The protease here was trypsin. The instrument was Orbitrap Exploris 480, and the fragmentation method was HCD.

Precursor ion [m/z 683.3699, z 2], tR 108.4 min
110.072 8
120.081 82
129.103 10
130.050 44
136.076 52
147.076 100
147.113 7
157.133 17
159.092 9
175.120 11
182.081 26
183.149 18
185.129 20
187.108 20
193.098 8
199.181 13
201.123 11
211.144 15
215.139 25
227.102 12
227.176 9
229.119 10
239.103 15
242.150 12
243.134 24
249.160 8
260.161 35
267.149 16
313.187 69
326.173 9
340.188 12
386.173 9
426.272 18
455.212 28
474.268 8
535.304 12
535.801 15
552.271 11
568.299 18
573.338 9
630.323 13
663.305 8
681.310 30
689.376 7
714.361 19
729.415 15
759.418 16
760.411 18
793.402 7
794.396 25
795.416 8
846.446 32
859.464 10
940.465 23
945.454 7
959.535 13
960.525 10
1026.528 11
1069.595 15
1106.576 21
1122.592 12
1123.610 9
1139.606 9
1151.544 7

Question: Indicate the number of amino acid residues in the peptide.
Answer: 12 amino acid residues.

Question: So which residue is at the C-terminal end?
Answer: Residue: glutamine (Q).

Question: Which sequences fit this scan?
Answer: ALQLPEPDLEIQ - high

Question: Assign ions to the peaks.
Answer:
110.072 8 unknown
120.081 82 unknown
129.103 10 unknown
130.050 44 y1-NH3
136.076 52 unknown
147.076 100 y1
147.113 7 unknown
157.133 17 a2
159.092 9 unknown
175.120 11 unknown
182.081 26 unknown
183.149 18 unknown
185.129 20 b2
187.108 20 unknown
193.098 8 unknown
199.181 13 unknown
201.123 11 unknown
211.144 15 unknown
215.139 25 unknown
227.102 12 unknown
227.176 9 unknown
229.119 10 unknown
239.103 15 unknown
242.150 12 y2-H2O
243.134 24 y2-NH3
249.160 8 unknown
260.161 35 y2
267.149 16 unknown
313.187 69 b3
326.173 9 internal PDL
340.188 12 internal LPE
386.173 9 unknown
426.272 18 b4
455.212 28 internal EPDL
474.268 8 unknown
535.304 12 unknown
535.801 15 unknown
552.271 11 internal PEPDL
568.299 18 internal PDLEI
573.338 9 unknown
630.323 13 unknown
663.305 8 unknown
681.310 30 internal PEPDLE
689.376 7 unknown
714.361 19 y6
729.415 15 unknown
759.418 16 unknown
760.411 18 unknown
793.402 7 unknown
794.396 25 unknown
795.416 8 unknown
846.446 32 unknown
859.464 10 unknown
940.465 23 y8
945.454 7 unknown
959.535 13 unknown
960.525 10 unknown
1026.528 11 unknown
1069.595 15 unknown
1106.576 21 b10
1122.592 12 unknown
1123.610 9 unknown
1139.606 9 unknown
1151.544 7 unknown